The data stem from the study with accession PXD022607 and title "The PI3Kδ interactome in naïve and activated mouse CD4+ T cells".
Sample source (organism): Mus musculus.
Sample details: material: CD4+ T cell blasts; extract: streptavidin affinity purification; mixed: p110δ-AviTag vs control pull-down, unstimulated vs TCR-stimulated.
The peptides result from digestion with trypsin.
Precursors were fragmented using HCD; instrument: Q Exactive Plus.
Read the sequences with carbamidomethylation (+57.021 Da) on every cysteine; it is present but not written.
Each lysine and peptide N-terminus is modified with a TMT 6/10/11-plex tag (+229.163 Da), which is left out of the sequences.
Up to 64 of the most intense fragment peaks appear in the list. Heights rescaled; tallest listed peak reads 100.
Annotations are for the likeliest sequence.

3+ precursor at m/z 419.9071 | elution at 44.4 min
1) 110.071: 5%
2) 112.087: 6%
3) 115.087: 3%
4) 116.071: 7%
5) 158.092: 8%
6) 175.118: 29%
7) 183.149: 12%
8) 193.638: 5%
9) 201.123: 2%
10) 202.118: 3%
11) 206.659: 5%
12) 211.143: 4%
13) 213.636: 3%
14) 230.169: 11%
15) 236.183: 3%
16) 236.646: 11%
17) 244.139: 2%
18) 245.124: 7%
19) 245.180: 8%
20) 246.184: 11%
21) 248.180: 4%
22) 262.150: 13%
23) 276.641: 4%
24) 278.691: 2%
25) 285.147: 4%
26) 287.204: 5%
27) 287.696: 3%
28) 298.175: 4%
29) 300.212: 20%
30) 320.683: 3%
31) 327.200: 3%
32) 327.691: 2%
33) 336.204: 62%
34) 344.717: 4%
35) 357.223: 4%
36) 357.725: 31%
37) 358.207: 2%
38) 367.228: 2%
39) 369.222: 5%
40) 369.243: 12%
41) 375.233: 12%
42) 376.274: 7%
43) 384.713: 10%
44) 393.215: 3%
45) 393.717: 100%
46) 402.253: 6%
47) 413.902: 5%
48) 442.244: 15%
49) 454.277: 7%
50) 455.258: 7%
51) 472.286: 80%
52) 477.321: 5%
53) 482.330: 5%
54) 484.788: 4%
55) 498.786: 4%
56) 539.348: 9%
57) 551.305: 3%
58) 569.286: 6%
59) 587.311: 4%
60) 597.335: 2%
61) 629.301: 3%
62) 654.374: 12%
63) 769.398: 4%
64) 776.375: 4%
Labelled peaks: 175.118 is y1 +R, 262.150 is y2 +S, 375.233 is y3 +L, 472.286 is y4 +P, 236.646 is y4^2+, 587.311 is y5 +D, 193.638 is b1^2+ +R, 278.691 is b3^2+ +LG, 336.204 is b4^2+ +D, 393.717 is b5^2+ +D, 442.244 is b6^2+ +P, 498.786 is b7^2+ +L, 158.092 is y1-NH3, 244.139 is y2-H2O, 245.124 is y2-NH3, 357.223 is y3-H2O, 358.207 is y3-NH3, 454.277 is y4-H2O, 455.258 is y4-NH3, 482.330 is b2-NH3, 539.348 is b3-NH3, 654.374 is b4-NH3, 327.200 is b4-H2O^2+, 327.691 is b4-NH3^2+, 769.398 is b5-NH3, 384.713 is b5-H2O^2+, 413.902 is precursor-H2O^3+, 183.149 is internal PL-CO, 201.123 is internal LS, 211.143 is internal PL, 298.175 is internal PLS, 112.087 is immonium R-NH3, 230.169 is whole tag
Proposed sequence: RLGDDPLSR (0.99)
Molecular formula: C50[13C]4H93N16[15N]O17
Mass error: -3.6 ppm
Bond coverage: 7 of 8
Organism: Mus musculus
Precursor neutral mass: 1256.699 Da
Residues whose order the peaks leave open: L2-G3